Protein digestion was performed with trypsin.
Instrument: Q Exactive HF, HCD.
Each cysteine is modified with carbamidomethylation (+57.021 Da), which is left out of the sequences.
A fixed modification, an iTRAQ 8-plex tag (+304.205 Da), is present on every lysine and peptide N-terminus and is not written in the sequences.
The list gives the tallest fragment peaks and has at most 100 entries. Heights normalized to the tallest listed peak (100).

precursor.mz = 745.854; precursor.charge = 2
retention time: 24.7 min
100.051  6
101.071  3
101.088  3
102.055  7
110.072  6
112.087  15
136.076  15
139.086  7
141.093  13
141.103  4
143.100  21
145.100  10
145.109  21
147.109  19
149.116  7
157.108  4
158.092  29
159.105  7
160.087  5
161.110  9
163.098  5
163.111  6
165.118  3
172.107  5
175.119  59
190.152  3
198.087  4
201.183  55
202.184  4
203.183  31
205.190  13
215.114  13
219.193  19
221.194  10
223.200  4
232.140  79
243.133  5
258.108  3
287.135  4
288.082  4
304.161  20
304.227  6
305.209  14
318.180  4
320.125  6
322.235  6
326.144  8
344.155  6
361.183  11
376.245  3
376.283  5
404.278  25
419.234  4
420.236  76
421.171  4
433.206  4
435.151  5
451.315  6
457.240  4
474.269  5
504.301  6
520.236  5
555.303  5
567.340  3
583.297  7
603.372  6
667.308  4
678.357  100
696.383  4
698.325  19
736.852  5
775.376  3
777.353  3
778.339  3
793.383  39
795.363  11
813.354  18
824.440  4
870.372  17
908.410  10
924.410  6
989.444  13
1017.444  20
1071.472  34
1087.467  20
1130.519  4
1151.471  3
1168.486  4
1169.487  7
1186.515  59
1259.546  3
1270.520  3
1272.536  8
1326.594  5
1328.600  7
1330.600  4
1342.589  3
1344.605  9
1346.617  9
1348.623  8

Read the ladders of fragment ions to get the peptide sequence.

The precursor has m/z 745.854 and charge 2+, which gives a neutral mass of 1489.693 Da.

y ladder, starting at 19.018 for water plus a proton, read from the C-terminus:
y1 175.119: +156.101 = R
y2 232.140: +57.021 = G
y3 361.183: +129.043 = E
y4 474.269: +113.086 = L/I
y6 678.357: +204.088 = a gap (could be F + G, in either order)
y7 793.383: +115.026 = D
y8 908.410: +115.027 = D
y9 1071.472: +163.062 = Y
MH+ exceeds the last y ion by 419.23, corresponding to D with the terminal +304.21

b fragments, read from the N-terminus, starting with one proton (1.007):
b1 420.236: +419.229 = D with the terminal +304.21
b2 583.297: +163.061 = Y
b3 698.325: +115.028 = D
b4 813.354: +115.029 = D
b5 870.372: +57.018 = G
b6 1017.444: +147.072 = F
b7 1130.519: +113.075 = L/I
Remainder from the last b ion to MH+ minus water: 342.17 = a gap (could be R + W, in either order)

The match is the peptide DYDDGFIEGR. Its calculated mass is 1489.699 Da. Note that the steps do not separate L from I.

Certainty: very high, 99%
Peak annotations:
  175.119 y(1)
  232.140 y(2)
  361.183 y(3)
  474.269 y(4)
  678.357 y(6)
  793.383 y(7)
  908.410 y(8)
  1071.472 y(9)
  420.236 b(1)
  583.297 b(2)
  698.325 b(3)
  813.354 b(4)
  870.372 b(5)
  1017.444 b(6)
  1130.519 b(7)
  157.108 y(1)-18
  158.092 y(1)-17
  215.114 y(2)-17
  344.155 y(3)-17
  457.240 y(4)-17
  775.376 y(7)-18
  555.303 a(2)
  989.444 a(6)
  736.852 parent-18^2+
  243.133 internal-IE
  288.082 internal-DDG
  318.180 internal-GFI
  320.125 internal-DGF
  433.206 internal-DGFI
  435.151 internal-DDGF
  102.055 imm. E
  112.087 imm. R-17
  136.076 imm. Y